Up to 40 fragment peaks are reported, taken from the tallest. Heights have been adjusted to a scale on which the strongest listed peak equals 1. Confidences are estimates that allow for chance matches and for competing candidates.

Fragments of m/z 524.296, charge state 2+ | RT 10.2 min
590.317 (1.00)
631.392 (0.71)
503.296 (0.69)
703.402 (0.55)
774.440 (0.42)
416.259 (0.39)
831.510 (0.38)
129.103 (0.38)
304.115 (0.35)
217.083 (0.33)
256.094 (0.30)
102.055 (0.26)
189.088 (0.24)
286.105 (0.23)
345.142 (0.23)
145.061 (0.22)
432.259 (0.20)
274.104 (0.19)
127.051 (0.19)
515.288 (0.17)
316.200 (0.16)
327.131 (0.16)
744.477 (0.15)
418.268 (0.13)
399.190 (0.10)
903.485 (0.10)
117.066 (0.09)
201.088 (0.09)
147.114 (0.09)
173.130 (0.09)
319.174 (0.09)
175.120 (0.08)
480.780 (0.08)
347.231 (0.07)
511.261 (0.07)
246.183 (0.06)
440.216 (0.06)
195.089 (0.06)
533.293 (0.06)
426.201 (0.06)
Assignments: E immonium at 102.055, y1 at 175.120, a2 at 189.088, b2 at 217.083, b3-18 at 286.105, b3 at 304.115, y6^2+ at 316.200, y3 at 319.174, b4-18 at 399.190, y8^2+ at 416.259, y4 at 432.259, y9^2+ at 480.780, y5 at 503.296, parent-18^2+ at 515.288, y6 at 631.392, y7 at 744.477, y8 at 831.510
Match: SESIKALSGR
Confidence: very strong
Modified residues: none; Cleavages seen: 8 of 9; Source protein: CRISPR-associated protein Csh2 (DEACI_0126, A0A8S0XCT7); Organism: Acididesulfobacillus acetoxydans; Residues the ladder does not order: S8-G9
Likely co-fragmented peptide: GSEALGDATVK, 2+, precursor 524.27. Ions: b2 at 145.061, y1 at 147.114, y2 at 246.183, b3 at 274.104, b4 at 345.142, y3 at 347.231, y4 at 418.268, y5 at 533.293, y6 at 590.317, y7 at 703.402, y8 at 774.440, y9 at 903.485

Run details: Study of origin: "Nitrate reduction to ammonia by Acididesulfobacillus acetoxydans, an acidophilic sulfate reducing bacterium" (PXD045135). The analysed material came from Acididesulfobacillus acetoxydans. Sample details: strain: DSM 29876; material: cells; medium: anoxic basal medium with glycerol and yeast extract; time: mid-exponential phase; treatment: sulfate as electron acceptor (20 mM sulfate). The peptides come from proteins digested with trypsin. The fragmentation method was HCD, and the measurements were made on Orbitrap Exploris 480.